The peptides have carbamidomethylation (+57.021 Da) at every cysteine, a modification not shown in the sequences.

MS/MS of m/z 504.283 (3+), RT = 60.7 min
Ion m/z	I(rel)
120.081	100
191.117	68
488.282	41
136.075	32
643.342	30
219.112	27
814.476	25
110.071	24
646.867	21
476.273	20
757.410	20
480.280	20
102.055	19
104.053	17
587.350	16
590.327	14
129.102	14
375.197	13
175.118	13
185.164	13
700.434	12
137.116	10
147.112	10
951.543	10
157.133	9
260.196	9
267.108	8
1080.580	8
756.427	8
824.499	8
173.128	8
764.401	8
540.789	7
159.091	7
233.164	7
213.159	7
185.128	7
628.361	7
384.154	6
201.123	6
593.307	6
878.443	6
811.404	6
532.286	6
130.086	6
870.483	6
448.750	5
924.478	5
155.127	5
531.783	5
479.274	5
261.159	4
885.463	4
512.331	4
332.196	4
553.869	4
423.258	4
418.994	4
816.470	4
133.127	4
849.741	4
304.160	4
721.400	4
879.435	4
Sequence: AFLVEHNLVLAER [secure]
Formula: C69H111N19O19
Calculated monoisotopic mass: 1509.8304 Da
Backbone bonds with an ion: 11 of 12
Protein match: Lysine-specific demethylase 3A (KDM3A, Q9Y4C1)
Position in protein: 87-99
Taxon: Homo sapiens
Precursor neutral mass: 1509.827 Da
Ions assigned: E immonium (102.055), H immonium (110.071), F immonium (120.081), internal LA-CO (157.133), y1 (175.118), internal LA (185.128), internal LV-CO (185.164), a2 (191.117), internal LV (213.159), b2 (219.112), internal FL-CO (233.164), internal FL (261.159), internal EH (267.108), y2 (304.160), b3 (332.196), y3 (375.197), y8++ (476.273), y4 (488.282), y9-H2O++ (531.783), y9-H2O++ 13C (532.286), y9++ (540.789), y5 (587.350), y10++ (590.327), y11++ (646.867), y6 (700.434), b7 (811.404), y7 (814.476), y8 (951.543), y9 (1080.580)

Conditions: This one is from Homo sapiens. Sample conditions: extract: whole proteome; method: triplex SILAC (light/medium/heavy), basic reversed-phase fractionation, Q Exactive; silac mix: light lenalidomide 1 uM, medium lenalidomide 10 uM, heavy DMSO; fraction: 12. The peptides come from proteins digested with trypsin. Precursors were fragmented using HCD.